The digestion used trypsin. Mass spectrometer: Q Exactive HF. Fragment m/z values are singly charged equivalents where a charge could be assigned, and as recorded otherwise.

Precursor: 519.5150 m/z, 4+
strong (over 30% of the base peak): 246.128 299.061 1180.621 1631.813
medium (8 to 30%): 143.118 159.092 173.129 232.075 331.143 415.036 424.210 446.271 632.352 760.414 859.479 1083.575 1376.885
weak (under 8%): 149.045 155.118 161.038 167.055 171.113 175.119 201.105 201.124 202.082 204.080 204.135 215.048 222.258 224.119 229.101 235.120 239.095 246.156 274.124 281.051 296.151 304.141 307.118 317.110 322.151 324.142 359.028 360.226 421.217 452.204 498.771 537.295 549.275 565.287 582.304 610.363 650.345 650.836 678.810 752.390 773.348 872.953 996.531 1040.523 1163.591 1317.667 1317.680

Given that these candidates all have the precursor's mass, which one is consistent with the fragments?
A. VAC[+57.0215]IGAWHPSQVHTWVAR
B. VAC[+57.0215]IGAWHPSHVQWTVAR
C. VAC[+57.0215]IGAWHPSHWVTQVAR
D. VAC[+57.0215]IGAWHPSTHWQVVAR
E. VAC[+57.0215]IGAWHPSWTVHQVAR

B. The b and y ion matches total 14 for A, 17 for B, 14 for C, 13 for D and 13 for E.

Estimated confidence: 99%
Peak assignments: a2 (143.118), Imm-W (159.092), b2 (171.113), int. TV-CO (173.129), y1 (175.119), int. TV (201.124), int. AC[+57.0215]-CO (204.080), int. AC[+57.0215] (232.075), int. HP (235.120), int. C[+57.0215]I-CO (246.128), y2 (246.156), int. C[+57.0215]I (274.124), int. HPS-H2O (304.141), int. HPS (322.151), b3 (331.143), int. PSHV (421.217), y4 (446.271), int. GAWH (452.204), y8++ (498.771), int. PSHVQ (549.275), y15+++ (582.304), y5 (632.352), y11-H2O++ (650.345), y11-NH3++ (650.836), y12++ (752.390), y6 (760.414), y7 (859.479), y15++ (872.953), y8 (996.531), y9 (1083.575), y10-NH3 (1163.591), y10 (1180.621), y11 (1317.680), y14 (1631.813)